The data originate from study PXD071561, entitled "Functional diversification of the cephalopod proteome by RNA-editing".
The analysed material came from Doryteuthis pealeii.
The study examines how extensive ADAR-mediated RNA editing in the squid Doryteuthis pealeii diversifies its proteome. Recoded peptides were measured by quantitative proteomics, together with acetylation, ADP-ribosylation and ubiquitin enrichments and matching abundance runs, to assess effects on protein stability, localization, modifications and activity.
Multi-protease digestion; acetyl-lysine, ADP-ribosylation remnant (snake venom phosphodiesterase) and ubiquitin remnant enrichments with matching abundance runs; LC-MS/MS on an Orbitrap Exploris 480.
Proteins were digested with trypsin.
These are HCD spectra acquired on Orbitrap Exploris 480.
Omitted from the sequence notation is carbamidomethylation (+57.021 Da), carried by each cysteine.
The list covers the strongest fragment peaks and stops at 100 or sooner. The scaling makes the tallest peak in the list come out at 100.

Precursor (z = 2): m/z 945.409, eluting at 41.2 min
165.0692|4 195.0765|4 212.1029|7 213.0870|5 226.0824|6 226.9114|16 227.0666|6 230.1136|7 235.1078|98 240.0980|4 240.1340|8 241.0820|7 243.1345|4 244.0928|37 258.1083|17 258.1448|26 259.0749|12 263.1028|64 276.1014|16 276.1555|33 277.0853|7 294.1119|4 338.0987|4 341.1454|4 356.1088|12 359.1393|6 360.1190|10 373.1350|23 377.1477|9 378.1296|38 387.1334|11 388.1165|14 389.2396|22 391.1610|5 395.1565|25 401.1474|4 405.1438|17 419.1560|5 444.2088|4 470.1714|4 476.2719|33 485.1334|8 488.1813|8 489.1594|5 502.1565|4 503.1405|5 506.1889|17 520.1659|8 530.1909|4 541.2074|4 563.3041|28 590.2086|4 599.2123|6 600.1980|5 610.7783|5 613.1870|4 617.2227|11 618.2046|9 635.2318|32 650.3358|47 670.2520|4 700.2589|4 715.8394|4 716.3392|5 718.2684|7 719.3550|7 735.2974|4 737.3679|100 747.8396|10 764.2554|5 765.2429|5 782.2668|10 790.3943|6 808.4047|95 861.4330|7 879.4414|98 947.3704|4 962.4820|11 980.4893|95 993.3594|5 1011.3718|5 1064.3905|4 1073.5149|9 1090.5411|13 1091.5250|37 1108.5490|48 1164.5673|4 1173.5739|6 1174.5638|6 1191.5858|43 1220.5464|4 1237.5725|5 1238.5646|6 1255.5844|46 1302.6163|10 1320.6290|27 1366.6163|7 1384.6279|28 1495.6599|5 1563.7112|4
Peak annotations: 737.3679 y7, 235.1078 a2, 879.4414 y9, 980.4893 y10, 808.4047 y8, 263.1028 b2, 1108.5490 y11, 650.3358 y6, 1255.5844 y12, 1191.5858 y12-CH4SO, 378.1296 b3, 244.0928 internal-DQ, 1091.5250 y11-NH3, 476.2719 y4, 276.1555 y2, 635.2318 b5, 563.3041 y5, 1384.6279 y13, 1320.6290 y13-CH4SO, 258.1448 y2-H2O, 373.1350 internal-DQE, 389.2396 y3, 405.1438 internal-QEM[+15.9949], 506.1889 b4, 258.1083 internal-QE, 276.1014 internal-M[+15.9949]Q, 1090.5411 y11-H2O, 259.0749 internal-EM[+15.9949]-H2O, 617.2227 b5-H2O, 962.4820 y10-H2O, 387.1334 internal-QEM[+15.9949]-H2O, 360.1190 b3-H2O, 747.8396 y14-H2O++, 782.2668 b6, 377.1477 internal-M[+15.9949]QT, 618.2046 b5-NH3, 488.1813 b4-H2O, 212.1029 internal-QT-H2O, 1366.6163 y13-H2O, 719.3550 y7-H2O, 861.4330 y9-H2O, 230.1136 internal-QT, 277.0853 internal-EM[+15.9949], 718.2684 b6-CH4SO, 790.3943 y8-H2O, 359.1393 internal-M[+15.9949]QT-H2O, 1238.5646 y12-NH3, 1237.5725 y12-H2O, 391.1610 internal-FDQ, 764.2554 b6-H2O, 765.2429 b6-NH3, 993.3594 b8-H2O, 1495.6599 y14-NH3, 489.1594 b4-NH3, 1011.3718 b8, 947.3704 b8-CH4SO, 243.1345 internal-LE, 1064.3905 b9-H2O, 240.0980 internal-QE-H2O, 1563.7112 y15-CH4SO
ID: DFDQEM[+15.9949]QTAASSSSLEK
Assignment confidence: high
Calculated monoisotopic mass: 1888.7997 Da
Matched intensity: 85%
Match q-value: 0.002
Neutral mass: 1888.803 Da
Peptide ends: one end was not made by the enzyme